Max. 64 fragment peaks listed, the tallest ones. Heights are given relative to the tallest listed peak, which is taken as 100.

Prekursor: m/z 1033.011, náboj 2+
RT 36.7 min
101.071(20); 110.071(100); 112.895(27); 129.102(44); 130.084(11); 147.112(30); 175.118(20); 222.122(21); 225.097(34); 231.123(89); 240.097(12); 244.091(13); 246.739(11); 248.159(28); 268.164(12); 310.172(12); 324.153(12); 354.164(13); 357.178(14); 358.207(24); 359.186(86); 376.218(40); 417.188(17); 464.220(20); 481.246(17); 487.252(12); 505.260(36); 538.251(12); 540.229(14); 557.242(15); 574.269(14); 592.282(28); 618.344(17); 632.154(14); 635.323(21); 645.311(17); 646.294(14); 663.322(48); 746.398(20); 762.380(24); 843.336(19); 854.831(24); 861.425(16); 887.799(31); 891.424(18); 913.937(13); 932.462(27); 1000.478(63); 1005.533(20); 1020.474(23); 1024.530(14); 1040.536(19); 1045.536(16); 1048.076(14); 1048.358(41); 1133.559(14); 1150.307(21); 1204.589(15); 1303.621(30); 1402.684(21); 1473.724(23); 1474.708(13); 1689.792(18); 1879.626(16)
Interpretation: (-17.03)-QKHSQAVEELADQLEQTK (0.98)
Modified residues: cyclisation to pyroglutamate on the N-terminus
Formula: C87H141N25O33
Bonds covered: 14 of 17
Protein match: Myosin-9 (Myh9, Q8VDD5)
Observed mass: 2064.007 Da
Ions assigned: y1 (147.11), y2 (248.16), y3 (376.22), y4 (505.26), y5 (618.34), y6 (746.40), y7 (861.43), y8 (932.46), y9 (1045.54), y11 (1303.62), y12 (1402.68), y13 (1473.72), b4 (464.22), b5 (592.28), b6 (663.32), b7 (762.38), b8 (891.42), b9 (1020.47), b10 (1133.56), b11 (1204.59), b15 (1689.79), y1-H2O (129.10), y1-NH3 (130.08), y3-H2O (358.21), y4-H2O (487.25), b2-H2O (222.12), b3-H2O (359.19), b5-H2O (574.27), b6-H2O (645.31), b6-NH3 (646.29), a6 (635.32), HS internal (225.10), DQ internal (244.09), KHSQ internal (481.25), imm. Q (101.07), imm. H (110.07)

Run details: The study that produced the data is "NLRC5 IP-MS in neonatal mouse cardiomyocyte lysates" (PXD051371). Source organism: Mus musculus. Lysates immunoprecipitated with anti-NLRC5 or rabbit IgG on protein A/G magnetic beads, SDS-PAGE, digestion; nanoLC C18 60 min gradient on Easy nLC 1200, data-dependent acquisition on Q Exactive HF. The protease here was trypsin. The peptide ions were fragmented by HCD; the mass spectrometer was Q Exactive HF.